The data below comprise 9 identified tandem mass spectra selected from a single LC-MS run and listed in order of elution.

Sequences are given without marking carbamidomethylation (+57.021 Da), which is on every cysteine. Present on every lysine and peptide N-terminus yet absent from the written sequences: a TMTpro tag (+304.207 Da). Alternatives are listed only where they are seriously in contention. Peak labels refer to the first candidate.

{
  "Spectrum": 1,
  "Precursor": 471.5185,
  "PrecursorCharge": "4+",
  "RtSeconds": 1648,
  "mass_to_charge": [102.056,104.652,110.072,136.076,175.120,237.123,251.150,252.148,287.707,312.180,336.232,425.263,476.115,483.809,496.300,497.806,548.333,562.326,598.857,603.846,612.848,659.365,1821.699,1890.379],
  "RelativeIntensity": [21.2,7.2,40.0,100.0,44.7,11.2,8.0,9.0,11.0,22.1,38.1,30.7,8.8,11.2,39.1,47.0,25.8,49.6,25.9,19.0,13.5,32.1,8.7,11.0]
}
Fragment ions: 175.12 [y1]; 312.18 [y2]; 425.26 [y3]; 496.30 [y4]; 659.37 [y5]; 287.71 [b2++]; 336.23 [b3++]; 497.81 [b6++]; 562.33 [b7++]; 612.85 [b8++]; 603.85 [b8-H2O++]; 251.15 [LH internal]; 102.06 [imm E]; 110.07 [imm H]; 136.08 [imm Y]
Top hit: LRPPPEETYALHR, confident

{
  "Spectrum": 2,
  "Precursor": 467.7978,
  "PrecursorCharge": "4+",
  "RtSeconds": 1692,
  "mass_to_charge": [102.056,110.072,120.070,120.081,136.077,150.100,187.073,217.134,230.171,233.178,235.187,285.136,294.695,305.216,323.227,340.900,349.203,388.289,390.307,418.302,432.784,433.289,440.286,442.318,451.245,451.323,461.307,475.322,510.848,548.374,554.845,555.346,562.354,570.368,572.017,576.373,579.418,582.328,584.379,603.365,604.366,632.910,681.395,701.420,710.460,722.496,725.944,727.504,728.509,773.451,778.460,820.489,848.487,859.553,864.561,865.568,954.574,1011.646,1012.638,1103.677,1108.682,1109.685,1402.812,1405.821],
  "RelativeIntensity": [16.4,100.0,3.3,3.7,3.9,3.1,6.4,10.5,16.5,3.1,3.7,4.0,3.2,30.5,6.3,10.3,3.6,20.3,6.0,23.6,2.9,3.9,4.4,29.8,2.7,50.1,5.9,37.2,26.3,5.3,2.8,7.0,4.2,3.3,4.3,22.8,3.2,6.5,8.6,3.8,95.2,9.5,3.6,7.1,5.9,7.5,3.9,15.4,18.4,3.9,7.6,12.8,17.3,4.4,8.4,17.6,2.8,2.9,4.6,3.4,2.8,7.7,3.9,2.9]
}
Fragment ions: 451.32 [y1]; 442.32 [y2++]; 510.85 [y3++]; 340.90 [y3+++]; 584.38 [y4++]; 632.91 [y5++]; 725.94 [y7++]; 418.30 [b1]; 475.32 [b2]; 604.37 [b3]; 701.42 [b4]; 848.49 [b5]; 390.31 [a1]; 576.37 [a3]; 820.49 [a5]; 187.07 [GE internal]; 285.14 [FH internal]; 570.37 [HK internal]; 102.06 [imm E]; 110.07 [imm H]; 120.08 [imm F]; 305.22 [whole tag]
Top hit: LGEPFHKK, confident

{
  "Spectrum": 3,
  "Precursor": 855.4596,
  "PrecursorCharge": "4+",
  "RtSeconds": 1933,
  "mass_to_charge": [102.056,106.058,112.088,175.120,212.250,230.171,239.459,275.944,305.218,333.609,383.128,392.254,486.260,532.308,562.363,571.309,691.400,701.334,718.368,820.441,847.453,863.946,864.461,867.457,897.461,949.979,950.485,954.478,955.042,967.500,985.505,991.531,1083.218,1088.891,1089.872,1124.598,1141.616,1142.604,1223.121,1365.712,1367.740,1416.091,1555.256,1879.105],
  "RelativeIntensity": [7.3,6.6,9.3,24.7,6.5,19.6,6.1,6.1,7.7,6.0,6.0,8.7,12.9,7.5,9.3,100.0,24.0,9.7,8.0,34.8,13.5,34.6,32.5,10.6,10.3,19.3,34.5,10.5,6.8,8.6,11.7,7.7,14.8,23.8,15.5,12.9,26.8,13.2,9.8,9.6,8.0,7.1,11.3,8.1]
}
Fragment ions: 175.12 [y1]; 532.31 [y4]; 718.37 [y6]; 486.26 [y9++]; 1141.62 [y11]; 571.31 [y11++]; 392.25 [b1]; 562.36 [b3]; 691.40 [b4]; 820.44 [b5]; 847.45 [b11++]; 701.33 [y6-NH3]; 897.46 [y8-NH3]; 954.48 [y9-NH3]; 1124.60 [y11-NH3]; 867.46 [b12-NH3++]; 102.06 [imm E]; 112.09 [imm R-NH3]; 305.22 [whole tag]
Top hit: SGLEEPGKDGDGQTLANGLGPVGESNRR, fairly confident

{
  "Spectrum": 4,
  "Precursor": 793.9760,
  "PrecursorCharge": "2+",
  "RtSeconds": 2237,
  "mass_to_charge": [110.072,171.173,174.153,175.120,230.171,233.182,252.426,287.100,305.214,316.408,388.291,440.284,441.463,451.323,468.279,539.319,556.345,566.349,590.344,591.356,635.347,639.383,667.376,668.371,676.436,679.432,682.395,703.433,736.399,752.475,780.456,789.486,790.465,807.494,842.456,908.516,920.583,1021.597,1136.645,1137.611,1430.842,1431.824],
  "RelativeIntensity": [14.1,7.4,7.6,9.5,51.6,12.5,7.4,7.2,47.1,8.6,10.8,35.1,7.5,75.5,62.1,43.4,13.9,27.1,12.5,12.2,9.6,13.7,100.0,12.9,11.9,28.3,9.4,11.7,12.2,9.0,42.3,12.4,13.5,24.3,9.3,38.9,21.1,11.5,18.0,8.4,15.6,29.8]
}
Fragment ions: 451.32 [y1]; 566.35 [y2]; 679.43 [y3]; 807.49 [y4]; 920.58 [y5]; 468.28 [b1]; 539.32 [b2]; 667.38 [b3]; 780.46 [b4]; 908.52 [b5]; 1021.60 [b6]; 1136.65 [b7]; 789.49 [y4-H2O]; 790.47 [y4-NH3]; 440.28 [a1]; 639.38 [a3]; 305.21 [whole tag]
Top hit: YAQIQLDK, confident

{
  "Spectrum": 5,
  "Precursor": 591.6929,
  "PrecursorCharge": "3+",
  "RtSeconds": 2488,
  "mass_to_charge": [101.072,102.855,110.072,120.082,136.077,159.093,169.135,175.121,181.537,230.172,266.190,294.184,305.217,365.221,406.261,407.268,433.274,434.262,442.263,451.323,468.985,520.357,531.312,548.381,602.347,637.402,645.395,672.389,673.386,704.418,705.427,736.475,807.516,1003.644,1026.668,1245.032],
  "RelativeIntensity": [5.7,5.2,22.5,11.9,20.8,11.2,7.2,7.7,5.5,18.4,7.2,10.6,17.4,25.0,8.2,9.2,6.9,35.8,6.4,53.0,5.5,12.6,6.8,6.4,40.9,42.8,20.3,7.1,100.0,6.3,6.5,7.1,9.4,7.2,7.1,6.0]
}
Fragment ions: 451.32 [y1]; 637.40 [y2]; 736.48 [y3]; 807.52 [y4]; 1003.64 [y6]; 434.26 [b1]; 531.31 [b2]; 602.35 [b3]; 673.39 [b4]; 406.26 [a1]; 645.40 [a4]; 294.18 [PPV internal]; 365.22 [APPV internal]; 159.09 [imm W]; 305.22 [whole tag]
Top hit: EPAAPPVAVWK, confident

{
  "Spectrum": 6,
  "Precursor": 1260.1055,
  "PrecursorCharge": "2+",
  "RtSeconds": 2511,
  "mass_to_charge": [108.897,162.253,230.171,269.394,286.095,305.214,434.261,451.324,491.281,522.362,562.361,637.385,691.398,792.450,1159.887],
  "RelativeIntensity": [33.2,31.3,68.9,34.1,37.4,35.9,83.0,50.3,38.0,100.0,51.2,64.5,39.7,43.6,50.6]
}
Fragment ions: 451.32 [y1]; 522.36 [y2]; 637.39 [y3]; 434.26 [b1]; 491.28 [b2]; 691.40 [b4]; 792.45 [b5]; 562.36 [a3]; 305.21 [whole tag]
Top hit: EGVTTYFSGDCTMEDAK, fairly confident

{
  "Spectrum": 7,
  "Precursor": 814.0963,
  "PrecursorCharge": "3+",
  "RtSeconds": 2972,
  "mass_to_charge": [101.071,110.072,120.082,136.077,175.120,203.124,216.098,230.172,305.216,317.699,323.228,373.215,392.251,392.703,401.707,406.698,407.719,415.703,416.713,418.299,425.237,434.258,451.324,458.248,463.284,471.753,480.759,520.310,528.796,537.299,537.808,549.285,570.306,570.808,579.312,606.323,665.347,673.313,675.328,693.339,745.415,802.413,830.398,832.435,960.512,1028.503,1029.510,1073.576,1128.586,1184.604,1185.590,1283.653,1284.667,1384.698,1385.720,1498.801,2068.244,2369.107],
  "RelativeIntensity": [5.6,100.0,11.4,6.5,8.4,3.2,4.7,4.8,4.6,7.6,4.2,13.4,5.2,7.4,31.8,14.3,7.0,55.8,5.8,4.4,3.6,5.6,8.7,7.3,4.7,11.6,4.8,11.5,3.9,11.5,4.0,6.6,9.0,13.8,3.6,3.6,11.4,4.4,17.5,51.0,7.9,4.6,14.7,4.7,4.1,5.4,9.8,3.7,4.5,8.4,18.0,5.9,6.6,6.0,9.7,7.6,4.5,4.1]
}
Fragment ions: 175.12 [y1]; 673.31 [y5]; 1028.50 [y9]; 1184.60 [y11]; 1283.65 [y12]; 1384.70 [y13]; 434.26 [b1]; 549.29 [b2]; 693.34 [b4]; 830.40 [b5]; 415.70 [b5++]; 579.31 [b8++]; 675.33 [b4-H2O]; 406.70 [b5-H2O++]; 570.31 [b8-H2O++]; 665.35 [a4]; 110.07 [imm H]; 120.08 [imm F]; 136.08 [imm Y]; 305.22 [whole tag]; 1284.67 [y12 isotope]
Top hit: EDGSHILTVGVGANIFMYGR, confident

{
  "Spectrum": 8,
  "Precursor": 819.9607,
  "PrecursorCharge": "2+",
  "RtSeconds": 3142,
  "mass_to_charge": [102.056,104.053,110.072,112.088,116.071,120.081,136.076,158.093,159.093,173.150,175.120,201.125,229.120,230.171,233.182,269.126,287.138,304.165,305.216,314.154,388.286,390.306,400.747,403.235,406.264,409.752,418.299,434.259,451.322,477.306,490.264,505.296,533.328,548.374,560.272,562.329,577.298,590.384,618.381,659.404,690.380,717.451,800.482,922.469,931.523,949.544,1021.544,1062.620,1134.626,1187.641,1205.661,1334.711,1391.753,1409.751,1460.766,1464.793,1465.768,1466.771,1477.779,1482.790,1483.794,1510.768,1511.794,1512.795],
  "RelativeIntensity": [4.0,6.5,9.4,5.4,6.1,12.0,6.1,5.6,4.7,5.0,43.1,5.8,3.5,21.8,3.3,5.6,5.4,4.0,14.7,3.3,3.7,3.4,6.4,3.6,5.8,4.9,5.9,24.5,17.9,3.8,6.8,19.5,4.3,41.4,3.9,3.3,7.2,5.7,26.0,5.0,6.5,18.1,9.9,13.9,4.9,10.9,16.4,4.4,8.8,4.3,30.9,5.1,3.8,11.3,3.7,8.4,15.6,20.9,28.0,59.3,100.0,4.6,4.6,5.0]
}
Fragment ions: 175.12 [y1]; 304.17 [y2]; 403.24 [y3]; 490.26 [y4]; 577.30 [y5]; 690.38 [y6]; 922.47 [y8]; 1021.54 [y9]; 1134.63 [y10]; 1205.66 [y11]; 434.26 [b1]; 505.30 [b2]; 618.38 [b3]; 717.45 [b4]; 949.54 [b6]; 1062.62 [b7]; 1464.79 [b11]; 158.09 [y1-NH3]; 287.14 [y2-NH3]; 560.27 [y5-NH3]; 1187.64 [y11-H2O]; 800.48 [b5-H2O]; 931.52 [b6-H2O]; 406.26 [a1]; 477.31 [a2]; 590.38 [a3]; 102.06 [imm E]; 104.05 [imm M]; 112.09 [imm R-NH3]; 305.22 [whole tag]
Top hit: EAIVTMISSVER, confident

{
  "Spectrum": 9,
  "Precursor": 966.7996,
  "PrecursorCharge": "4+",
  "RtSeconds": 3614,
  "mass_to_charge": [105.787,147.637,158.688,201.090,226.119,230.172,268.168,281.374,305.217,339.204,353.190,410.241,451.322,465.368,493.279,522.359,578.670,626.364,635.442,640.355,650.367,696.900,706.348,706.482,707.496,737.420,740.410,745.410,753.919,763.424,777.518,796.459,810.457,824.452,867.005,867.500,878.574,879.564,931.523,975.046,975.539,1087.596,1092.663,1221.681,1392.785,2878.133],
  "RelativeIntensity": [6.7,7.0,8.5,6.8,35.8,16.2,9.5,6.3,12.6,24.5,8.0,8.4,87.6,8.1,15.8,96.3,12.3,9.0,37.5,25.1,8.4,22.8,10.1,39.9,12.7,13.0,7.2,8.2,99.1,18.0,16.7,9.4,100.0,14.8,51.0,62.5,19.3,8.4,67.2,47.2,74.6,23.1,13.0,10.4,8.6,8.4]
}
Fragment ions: 451.32 [y1]; 522.36 [y2]; 635.44 [y3]; 706.48 [y4]; 777.52 [y5]; 878.57 [y6]; 1092.66 [y8]; 640.36 [b10++]; 1392.79 [b11]; 696.90 [b11++]; 753.92 [b12++]; 810.46 [b13++]; 867.01 [b14++]; 931.52 [b15++]; 975.05 [b16++]; 1087.60 [b18++]; 745.41 [b12-NH3++]; 201.09 [AE internal]; 226.12 [PQ internal]; 339.20 [PQL internal]; 410.24 [PQLA internal]; 305.22 [whole tag]; 867.50 [b14++ isotope]; 975.54 [b16++ isotope]
Top hit: RLSNVSSSGSINLLESPQLATLAEDVTAALAK, confident

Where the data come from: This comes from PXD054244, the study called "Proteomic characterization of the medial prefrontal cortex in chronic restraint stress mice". Sample species: Mus musculus. Sample details: material: medial prefrontal cortex. Digested with trypsin. Analysis was carried out on Orbitrap Fusion Lumos.